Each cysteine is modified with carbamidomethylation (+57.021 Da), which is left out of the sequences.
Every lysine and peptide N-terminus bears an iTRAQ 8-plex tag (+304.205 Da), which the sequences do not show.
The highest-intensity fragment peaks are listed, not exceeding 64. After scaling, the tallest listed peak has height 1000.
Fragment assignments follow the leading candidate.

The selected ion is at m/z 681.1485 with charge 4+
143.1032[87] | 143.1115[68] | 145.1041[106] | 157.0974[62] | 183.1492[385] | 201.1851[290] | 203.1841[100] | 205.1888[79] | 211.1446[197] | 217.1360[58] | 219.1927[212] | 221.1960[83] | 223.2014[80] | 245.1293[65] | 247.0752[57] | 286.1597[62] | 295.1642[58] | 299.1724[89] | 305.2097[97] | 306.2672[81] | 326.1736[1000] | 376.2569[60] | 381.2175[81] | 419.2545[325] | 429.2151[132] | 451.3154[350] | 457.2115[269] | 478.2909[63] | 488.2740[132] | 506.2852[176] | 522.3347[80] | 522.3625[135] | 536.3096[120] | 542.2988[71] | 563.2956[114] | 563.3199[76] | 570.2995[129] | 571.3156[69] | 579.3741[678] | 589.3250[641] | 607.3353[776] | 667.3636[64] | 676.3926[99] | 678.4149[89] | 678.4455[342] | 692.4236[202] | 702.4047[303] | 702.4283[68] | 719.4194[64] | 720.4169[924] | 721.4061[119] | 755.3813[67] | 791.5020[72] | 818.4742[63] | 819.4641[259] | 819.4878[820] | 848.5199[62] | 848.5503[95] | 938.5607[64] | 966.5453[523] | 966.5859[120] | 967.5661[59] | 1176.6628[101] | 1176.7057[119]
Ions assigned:
451.3154 y1+
522.3625 y2+
579.3741 y3+
678.4455 y4+
848.5503 y6+
419.2545 b1+
506.2852 b2+
607.3353 b3+
720.4169 b4+
819.4878 b5+
966.5453 b6+
1176.7057 b8+
488.2740 b2-H2O+
589.3250 b3-H2O+
702.4047 b4-H2O+
478.2909 a2+
692.4236 a4+
938.5607 a6+
157.0974 internal VG
183.1492 internal PL-CO
211.1446 internal PL
245.1293 internal FP
247.0752 internal DM
299.1724 internal LQG
457.2115 internal PIDM
536.3096 internal PLPID
305.2097 cleaved tag
Proposed sequence: NSTIVFPLPIDMLQGIVGAK (99%)
Elemental formula: C111[13C]14H209N29[15N]2O33S
Precursor mass error: -4.1 ppm
Share of listed intensity explained: 64%
Bonds covered: 12 of 19
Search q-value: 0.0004
Observed mass: 2720.565 Da

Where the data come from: The analysed material came from Felis catus. The sample: time: 7 days post-infection. Digestion of the proteins employed trypsin. Mass spectrometer: TripleTOF 5600.